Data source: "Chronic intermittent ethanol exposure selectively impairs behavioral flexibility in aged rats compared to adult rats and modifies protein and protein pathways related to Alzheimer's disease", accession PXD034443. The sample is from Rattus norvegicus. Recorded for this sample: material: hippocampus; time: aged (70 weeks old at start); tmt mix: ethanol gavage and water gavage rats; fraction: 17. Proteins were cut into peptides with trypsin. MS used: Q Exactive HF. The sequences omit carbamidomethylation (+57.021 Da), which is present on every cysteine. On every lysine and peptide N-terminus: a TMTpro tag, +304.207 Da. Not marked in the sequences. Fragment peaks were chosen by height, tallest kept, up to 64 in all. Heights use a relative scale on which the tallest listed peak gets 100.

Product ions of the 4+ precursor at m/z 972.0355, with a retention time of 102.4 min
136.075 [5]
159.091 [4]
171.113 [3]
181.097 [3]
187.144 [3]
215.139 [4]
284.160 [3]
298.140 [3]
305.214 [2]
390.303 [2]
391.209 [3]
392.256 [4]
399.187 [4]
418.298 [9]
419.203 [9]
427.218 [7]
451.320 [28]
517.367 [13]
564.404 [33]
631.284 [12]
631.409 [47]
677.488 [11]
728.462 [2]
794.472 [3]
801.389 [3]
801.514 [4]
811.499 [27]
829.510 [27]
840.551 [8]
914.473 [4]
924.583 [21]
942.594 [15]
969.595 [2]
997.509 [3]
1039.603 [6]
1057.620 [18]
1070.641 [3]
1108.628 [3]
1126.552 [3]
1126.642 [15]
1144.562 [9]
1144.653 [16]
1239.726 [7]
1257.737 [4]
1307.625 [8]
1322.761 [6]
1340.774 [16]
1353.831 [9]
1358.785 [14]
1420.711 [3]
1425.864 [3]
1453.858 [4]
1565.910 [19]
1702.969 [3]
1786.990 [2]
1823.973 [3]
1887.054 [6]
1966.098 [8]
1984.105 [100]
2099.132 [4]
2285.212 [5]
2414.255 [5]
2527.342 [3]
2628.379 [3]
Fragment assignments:
* 136.075 = Imm-Y
* 159.091 = Imm-W
* 171.113 = GI internal
* 187.144 = TL-CO internal
* 215.139 = TL internal
* 305.214 = tag ion
* 390.303 = a1
* 418.298 = b1
* 419.203 = PPSH internal
* 427.218 = PTLD internal
* 451.320 = y1
* 517.367 = b2
* 564.404 = y2
* 631.284 = PPSHPN[Deamidated] internal
* 631.409 = b3
* 677.488 = y3
* 728.462 = b4
* 801.514 = a5
* 811.499 = b5-H2O
* 829.510 = b5
* 840.551 = y4
* 924.583 = b6-H2O
* 942.594 = b6
* 969.595 = y5
* 1039.603 = b7-H2O
* 1057.620 = b7
* 1070.641 = y6
* 1126.642 = b8-H2O
* 1144.653 = b8
* 1239.726 = b9-H2O
* 1257.737 = b9
* 1340.774 = b10-H2O
* 1353.831 = y9
* 1358.785 = b10
* 1453.858 = b11-H2O
* 1565.910 = y11
* 1702.969 = y12
* 1786.990 = b13
* 1887.054 = y14
* 1966.098 = y15-H2O
* 1984.105 = y15
* 2099.132 = y16
* 2285.212 = y17
* 2414.255 = y18
* 2527.342 = y19
* 2628.379 = y20
ID: IVNPTLDSLTLEWDPPSHPN[Deamidated]GILTEYILK, 98%
Modified residues: deamidation on N20
Elemental formula: C167[13C]14H284N36[15N]4O53
Calculated monoisotopic mass: 3884.1109 Da
Share of listed intensity explained: 89%
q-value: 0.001
Measured neutral mass: 3884.113 Da